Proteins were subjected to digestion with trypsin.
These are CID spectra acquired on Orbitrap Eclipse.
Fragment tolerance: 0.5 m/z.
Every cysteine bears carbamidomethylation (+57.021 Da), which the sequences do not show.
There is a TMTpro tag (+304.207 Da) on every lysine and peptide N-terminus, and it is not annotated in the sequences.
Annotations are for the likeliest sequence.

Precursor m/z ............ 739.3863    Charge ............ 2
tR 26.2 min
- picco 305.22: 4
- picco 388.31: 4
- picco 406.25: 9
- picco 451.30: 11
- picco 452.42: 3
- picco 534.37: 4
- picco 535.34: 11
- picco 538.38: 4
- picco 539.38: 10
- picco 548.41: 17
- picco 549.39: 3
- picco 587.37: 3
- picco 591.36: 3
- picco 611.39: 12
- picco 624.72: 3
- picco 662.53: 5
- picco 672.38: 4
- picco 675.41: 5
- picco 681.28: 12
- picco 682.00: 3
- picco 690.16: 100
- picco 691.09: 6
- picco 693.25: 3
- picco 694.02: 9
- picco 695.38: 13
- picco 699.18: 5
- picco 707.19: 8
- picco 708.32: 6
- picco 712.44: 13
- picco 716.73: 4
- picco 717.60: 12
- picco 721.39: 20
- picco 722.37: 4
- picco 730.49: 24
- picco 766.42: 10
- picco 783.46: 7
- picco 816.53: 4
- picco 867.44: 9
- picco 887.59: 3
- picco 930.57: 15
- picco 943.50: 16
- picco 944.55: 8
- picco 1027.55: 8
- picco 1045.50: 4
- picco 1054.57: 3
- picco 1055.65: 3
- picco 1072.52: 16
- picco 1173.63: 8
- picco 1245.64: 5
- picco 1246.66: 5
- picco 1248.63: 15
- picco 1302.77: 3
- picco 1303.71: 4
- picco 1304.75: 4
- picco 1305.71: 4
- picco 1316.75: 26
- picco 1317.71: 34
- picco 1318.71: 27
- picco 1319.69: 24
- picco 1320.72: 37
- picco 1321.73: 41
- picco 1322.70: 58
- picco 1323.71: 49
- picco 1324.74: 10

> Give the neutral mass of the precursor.
By the relation M = (m/z − 1.00728) × 2, M is 1476.758 Da.

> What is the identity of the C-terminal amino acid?
The residue is lysine (K).

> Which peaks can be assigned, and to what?
451.30 is y(1) +K, 611.39 is y(2) +C, 712.44 is y(3) +T, 783.46 is y(4) +A, 943.50 is y(5) +C, 1072.52 is y(6) +E, 406.25 is b(1) +T, 535.34 is b(2) +E, 695.38 is b(3) +C, 766.42 is b(4) +A, 867.44 is b(5) +T, 1027.55 is b(6) +C, 1054.57 is y(6)-H2O, 730.49 is prec-H2O^2, 452.42 is y(1) M+1, 944.55 is y(5) M+1

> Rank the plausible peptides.
1) TECATCK: confident, 99%